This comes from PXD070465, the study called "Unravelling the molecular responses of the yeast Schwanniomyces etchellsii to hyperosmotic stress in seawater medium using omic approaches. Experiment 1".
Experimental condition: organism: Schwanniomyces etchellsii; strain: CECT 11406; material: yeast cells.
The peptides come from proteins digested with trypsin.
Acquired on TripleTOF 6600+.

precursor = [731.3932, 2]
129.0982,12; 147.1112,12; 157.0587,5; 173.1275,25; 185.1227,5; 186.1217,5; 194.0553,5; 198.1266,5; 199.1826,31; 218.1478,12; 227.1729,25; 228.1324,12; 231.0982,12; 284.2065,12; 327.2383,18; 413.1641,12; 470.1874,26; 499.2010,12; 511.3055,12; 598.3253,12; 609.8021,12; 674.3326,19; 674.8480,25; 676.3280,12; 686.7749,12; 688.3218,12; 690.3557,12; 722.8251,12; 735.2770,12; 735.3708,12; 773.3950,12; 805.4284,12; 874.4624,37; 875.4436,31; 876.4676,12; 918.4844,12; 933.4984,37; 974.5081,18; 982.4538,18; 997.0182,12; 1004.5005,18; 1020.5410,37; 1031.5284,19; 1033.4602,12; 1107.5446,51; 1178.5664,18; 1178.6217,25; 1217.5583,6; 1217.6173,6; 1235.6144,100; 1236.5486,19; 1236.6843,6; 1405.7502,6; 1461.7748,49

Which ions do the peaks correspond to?
147.1112 = y1, 218.1478 = y2, 933.4984 = y9, 1107.5446 = y11, 1178.5664 = y12, 1235.6144 = y13, 674.8480 = y14(2+), 227.1729 = b2, 1217.6173 = y13-18, 609.8021 = y13-17(2+), 598.3253 = b7-18, 199.1826 = a2, 1461.7748 = precursor

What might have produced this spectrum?
- LIGASSSSEEALVAK (almost certain)

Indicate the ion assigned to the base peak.
That's y13 at m/z 1235.6144, in other words the last 13 residues (GASSSSEEALVAK), charge 1+.